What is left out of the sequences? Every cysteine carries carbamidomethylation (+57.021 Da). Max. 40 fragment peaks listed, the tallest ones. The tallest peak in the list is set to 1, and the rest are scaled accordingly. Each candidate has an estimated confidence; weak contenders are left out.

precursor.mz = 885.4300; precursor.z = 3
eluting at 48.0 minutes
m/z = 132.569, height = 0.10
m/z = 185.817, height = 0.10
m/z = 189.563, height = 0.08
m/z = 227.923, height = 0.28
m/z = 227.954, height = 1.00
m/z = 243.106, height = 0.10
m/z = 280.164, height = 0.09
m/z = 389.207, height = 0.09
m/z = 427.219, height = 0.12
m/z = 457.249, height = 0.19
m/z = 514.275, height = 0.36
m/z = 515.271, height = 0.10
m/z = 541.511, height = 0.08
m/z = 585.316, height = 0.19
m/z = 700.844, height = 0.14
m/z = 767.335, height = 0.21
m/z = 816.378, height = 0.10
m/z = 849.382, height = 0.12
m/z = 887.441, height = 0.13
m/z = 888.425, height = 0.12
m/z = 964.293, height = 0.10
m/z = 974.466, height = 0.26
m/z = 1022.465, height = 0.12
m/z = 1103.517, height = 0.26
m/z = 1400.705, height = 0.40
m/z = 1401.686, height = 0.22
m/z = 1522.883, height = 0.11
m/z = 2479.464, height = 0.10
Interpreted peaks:
m/z 243.106: b2
m/z 389.207: int. SSLT
m/z 427.219: int. PSLE
m/z 457.249: y5
m/z 514.275: y6
m/z 585.316: y7
m/z 700.844: y15++
m/z 767.335: b6
m/z 849.382: b7-NH3
m/z 887.441: y10
m/z 974.466: y11
m/z 1022.465: b9-H2O
m/z 1103.517: y12
Proposed sequence: QNYVDFVSSLTPSLESSSQAGPGAGR
Certainty: 90%
Modifications: none; Chemical formula: C113H176N32O42; Calculated mass: 2653.2620 Da; Mass error: +2.3 ppm; Backbone bonds with an ion: 9 of 25; Protein: Delta(3)-Delta(2)-enoyl-CoA isomerase (Eci2, G5C8W8); Order not shown by the fragments: Q1-N2, Y3-F6, V7-T11, P12-L14, S17-Q19, P22-R26

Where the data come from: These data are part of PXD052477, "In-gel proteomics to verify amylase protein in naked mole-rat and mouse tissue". Organisms in this study: Mus musculus and Heterocephalus glaber. Peptides were generated by digestion with trypsin. The instrument in this experiment was Orbitrap Exploris 480; ions were fragmented by HCD.